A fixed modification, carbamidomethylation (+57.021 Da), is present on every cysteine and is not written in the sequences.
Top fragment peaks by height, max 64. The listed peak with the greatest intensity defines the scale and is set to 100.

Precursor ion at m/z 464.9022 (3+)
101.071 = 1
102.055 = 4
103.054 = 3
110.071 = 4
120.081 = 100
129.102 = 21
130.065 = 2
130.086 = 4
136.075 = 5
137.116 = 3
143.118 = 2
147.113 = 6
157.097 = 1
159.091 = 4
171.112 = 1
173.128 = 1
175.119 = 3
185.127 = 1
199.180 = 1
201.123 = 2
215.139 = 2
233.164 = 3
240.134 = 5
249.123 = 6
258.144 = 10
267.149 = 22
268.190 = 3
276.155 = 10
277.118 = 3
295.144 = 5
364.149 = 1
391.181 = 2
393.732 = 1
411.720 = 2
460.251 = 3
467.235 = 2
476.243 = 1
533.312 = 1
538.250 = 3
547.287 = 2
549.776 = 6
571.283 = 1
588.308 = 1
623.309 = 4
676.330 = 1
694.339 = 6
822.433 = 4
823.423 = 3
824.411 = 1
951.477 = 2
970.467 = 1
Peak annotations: 102.055: E immonium | 120.081: F immonium | 129.102: y1-H2O | 130.086: y1-NH3 | 147.113: y1 | 157.097: int GV | 249.123: int FE-CO | 258.144: y2-H2O | 267.149: a2 | 276.155: y2 | 277.118: int FE | 295.144: b2 | 391.181: y3 | 411.720: y7(2+) | 467.235: y8-H2O(2+) | 476.243: y8(2+) | 538.250: y4 | 549.776: y9(2+) | 623.309: y10(2+) | 676.330: y6-H2O | 694.339: y6 | 822.433: y7 | 951.477: y8
Proposed peptide: FFFEKGVFDEK 0.99
Modifications: none; Molecular formula: C69H93N13O18; Protein match: Phytanoyl-CoA dioxygenase domain-containing protein 1 (PHYHD1, Q5SRE7); Protein's organism: Homo sapiens

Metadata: Sample origin: Homo sapiens. Protein digestion was performed with trypsin. The fragments were produced by HCD.